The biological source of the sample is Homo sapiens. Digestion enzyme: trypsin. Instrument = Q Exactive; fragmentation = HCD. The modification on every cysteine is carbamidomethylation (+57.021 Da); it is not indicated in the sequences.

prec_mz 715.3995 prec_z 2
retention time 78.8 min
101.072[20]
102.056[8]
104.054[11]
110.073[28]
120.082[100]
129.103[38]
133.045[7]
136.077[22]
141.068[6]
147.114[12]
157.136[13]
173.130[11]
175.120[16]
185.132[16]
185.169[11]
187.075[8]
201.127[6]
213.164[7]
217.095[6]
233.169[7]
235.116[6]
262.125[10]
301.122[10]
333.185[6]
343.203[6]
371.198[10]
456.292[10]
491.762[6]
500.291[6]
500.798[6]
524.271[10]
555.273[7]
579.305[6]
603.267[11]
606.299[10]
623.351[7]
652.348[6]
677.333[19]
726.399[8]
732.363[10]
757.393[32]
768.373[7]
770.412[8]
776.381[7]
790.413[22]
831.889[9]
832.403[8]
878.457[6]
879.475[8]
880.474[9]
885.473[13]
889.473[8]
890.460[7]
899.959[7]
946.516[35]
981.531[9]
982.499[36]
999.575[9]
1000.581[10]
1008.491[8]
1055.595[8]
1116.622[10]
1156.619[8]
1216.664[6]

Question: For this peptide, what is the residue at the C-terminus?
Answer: Lysine, K.

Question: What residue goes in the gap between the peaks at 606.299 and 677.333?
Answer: A gap of 71.034 fits alanine (A), residue mass 71.037.

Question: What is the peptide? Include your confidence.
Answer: LAEGLGVIACIGEK - 0.99

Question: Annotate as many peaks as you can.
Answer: 147.114 (y1); 333.185 (y3); 606.299 (y5); 677.333 (y6); 790.413 (y7); 946.516 (y9); 1116.622 (y11); 185.132 (b2); 371.198 (b4); 129.103 (y1-H2O); 157.136 (a2); 343.203 (a4); 102.056 (imm. E); 133.045 (imm. C(cam))

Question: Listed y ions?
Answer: y1, y3, y5, y6, y7, y9 and y11.